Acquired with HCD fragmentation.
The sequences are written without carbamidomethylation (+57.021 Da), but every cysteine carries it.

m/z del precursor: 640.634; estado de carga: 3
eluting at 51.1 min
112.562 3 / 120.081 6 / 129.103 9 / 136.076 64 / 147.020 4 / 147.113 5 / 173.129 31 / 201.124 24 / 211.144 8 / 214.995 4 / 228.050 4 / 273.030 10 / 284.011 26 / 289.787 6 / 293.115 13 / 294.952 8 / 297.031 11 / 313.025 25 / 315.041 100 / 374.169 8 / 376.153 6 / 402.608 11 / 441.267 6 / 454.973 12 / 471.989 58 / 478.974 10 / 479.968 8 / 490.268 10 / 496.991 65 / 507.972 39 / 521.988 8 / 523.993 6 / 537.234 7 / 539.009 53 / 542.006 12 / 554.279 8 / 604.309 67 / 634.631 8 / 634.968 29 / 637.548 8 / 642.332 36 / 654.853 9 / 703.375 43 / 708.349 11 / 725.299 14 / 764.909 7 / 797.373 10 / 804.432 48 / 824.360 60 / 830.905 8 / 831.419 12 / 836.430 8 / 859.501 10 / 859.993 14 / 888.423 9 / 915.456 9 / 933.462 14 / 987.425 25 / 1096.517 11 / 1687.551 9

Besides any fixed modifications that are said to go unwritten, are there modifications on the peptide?
None to report.

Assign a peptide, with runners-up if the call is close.
PEFYMGVYETVNQNTK [0.99]

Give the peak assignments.
147.113 is y1+ +K | 490.268 is y4+ +QNT | 604.309 is y5+ +N | 703.375 is y6+ +V | 804.432 is y7+ +T | 933.462 is y8+ +E | 1096.517 is y9+ +Y | 374.169 is b3+ +PEF | 537.234 is b4+ +Y | 725.299 is b6+ +MG | 824.360 is b7+ +V | 987.425 is b8+ +Y | 129.103 is y1-H2O+ | 915.456 is y8-H2O+ | 634.631 is p-H2O+++ | 634.968 is p-NH3+++ | 120.081 is immonium F | 136.076 is immonium Y

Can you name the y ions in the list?
y1, y4, y5, y6, y7, y8 and y9.

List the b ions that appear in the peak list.
b3, b4, b6, b7 and b8.

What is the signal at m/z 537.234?
Peak at m/z 537.234, assigned b4+: the first 4 residues (PEFY), charge 1+.